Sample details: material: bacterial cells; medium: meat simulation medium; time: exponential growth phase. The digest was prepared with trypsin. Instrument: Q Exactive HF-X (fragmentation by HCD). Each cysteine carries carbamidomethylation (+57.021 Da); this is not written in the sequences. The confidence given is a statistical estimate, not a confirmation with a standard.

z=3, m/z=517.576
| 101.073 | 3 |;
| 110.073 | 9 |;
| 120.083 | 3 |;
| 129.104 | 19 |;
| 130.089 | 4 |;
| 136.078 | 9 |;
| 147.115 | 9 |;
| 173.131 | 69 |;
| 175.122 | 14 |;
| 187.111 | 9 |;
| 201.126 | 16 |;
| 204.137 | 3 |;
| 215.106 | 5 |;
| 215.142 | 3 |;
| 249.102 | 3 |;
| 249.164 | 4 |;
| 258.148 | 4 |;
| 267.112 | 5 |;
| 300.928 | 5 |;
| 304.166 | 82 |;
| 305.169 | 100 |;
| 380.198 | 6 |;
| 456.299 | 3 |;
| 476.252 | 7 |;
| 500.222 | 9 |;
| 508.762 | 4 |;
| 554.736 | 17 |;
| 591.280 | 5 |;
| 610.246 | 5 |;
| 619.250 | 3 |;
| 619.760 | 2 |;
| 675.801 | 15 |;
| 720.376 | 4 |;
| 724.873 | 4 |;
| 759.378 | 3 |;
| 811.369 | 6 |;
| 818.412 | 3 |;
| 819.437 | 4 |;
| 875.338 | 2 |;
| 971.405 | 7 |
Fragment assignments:
ion	m/z
y1	147.115
y4	476.252
y5	591.280
y7	811.369
y8	971.405
y9++	554.736
y11++	675.801
b2	201.126
y1-H2O	129.104
y1-NH3	130.089
y2-NH3	258.148
y10-H2O++	610.246
a2	173.131
internal IEH	380.198
imm. Q	101.073
imm. H	110.073
imm. Y	136.078
Best hit: SLIEHCGYDSNQK (confident)
Elemental formula: C64H99N19O24S; Cleavages seen: 7 of 12; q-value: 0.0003; Protein's organism: Brochothrix thermosphacta; Observed mass: 1549.706 Da; Order not shown by the fragments: S1-L2, I3-E4, G7-Y8, S10-Q12